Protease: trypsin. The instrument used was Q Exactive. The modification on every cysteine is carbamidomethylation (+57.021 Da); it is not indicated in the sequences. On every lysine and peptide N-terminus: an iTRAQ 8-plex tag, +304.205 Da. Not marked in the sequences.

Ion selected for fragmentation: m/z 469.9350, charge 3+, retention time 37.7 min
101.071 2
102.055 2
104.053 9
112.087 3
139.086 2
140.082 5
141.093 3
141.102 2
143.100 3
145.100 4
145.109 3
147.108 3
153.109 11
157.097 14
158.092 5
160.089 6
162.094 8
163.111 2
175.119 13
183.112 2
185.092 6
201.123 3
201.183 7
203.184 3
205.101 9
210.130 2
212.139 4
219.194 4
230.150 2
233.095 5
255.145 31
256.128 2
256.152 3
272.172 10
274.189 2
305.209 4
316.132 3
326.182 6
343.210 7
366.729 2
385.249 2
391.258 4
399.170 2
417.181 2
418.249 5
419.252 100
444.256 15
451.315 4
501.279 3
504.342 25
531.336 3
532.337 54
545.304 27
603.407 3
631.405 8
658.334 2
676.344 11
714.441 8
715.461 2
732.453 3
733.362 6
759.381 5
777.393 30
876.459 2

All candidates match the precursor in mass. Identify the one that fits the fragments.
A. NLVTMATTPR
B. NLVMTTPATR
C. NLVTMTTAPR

C, NLVTMTTAPR. Matching the b and y ions to the spectrum gives 10 for A, 8 for B and 12 for C.

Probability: 99%
Peak assignments: 104.053 = imm(M), 112.087 = imm(R-NH3), 158.092 = y1-NH3, 175.119 = y1, 183.112 = int. VT-H2O, 201.123 = int. VT, 205.101 = int. TM-CO, 233.095 = int. TM, 255.145 = y2-NH3, 272.172 = y2, 326.182 = y3-NH3, 343.210 = y3, 391.258 = a1, 419.252 = b1, 444.256 = y4, 504.342 = a2, 532.337 = b2, 545.304 = y5, 603.407 = a3, 631.405 = b3, 658.334 = y6-H2O, 676.344 = y6, 714.441 = b4-H2O, 732.453 = b4, 759.381 = y7-H2O, 777.393 = y7, 876.459 = y8